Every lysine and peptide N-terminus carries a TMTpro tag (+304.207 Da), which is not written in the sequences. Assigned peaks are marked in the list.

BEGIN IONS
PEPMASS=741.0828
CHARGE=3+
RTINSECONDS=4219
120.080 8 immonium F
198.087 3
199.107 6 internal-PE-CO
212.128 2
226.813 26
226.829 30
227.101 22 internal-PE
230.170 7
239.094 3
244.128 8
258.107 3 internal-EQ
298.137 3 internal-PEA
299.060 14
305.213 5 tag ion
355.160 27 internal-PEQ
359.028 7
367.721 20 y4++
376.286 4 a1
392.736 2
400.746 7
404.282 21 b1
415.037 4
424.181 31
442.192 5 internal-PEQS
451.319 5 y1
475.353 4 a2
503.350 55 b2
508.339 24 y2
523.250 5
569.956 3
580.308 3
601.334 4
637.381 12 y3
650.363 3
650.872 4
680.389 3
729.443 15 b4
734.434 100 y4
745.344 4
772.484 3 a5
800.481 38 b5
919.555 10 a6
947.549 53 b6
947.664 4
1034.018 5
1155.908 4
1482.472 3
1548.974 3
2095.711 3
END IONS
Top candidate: VVPEAFPEQSVPEGK [secure]
Bond coverage: 9 of 14
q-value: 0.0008
Residues whose order the peaks leave open: P3-E4, P7-V11

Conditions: Digestion of the proteins employed trypsin. Measured on Orbitrap Fusion Lumos.